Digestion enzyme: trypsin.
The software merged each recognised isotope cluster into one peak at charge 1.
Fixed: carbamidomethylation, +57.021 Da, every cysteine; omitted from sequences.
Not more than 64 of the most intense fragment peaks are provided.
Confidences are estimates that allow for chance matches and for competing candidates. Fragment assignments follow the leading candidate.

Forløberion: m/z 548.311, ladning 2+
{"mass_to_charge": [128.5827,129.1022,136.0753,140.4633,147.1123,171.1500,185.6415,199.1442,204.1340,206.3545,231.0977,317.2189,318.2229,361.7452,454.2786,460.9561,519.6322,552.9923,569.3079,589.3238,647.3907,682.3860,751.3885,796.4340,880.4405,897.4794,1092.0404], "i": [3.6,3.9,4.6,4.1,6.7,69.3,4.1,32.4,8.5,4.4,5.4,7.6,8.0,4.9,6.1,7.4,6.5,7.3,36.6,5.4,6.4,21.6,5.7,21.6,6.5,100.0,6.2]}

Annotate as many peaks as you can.
y1-H2O 129.1022 | y1 147.1123 | a2 171.1500 | b2 199.1442 | y4 454.2786 | y5 569.3079 | y6 682.3860 | y7 796.4340 | y8-NH3 880.4405 | y8 897.4794

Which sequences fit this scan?
VVTNLN(deam)GHIK
Estimated probability: 0.98

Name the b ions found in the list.
b2.

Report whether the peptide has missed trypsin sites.
The peptide contains none.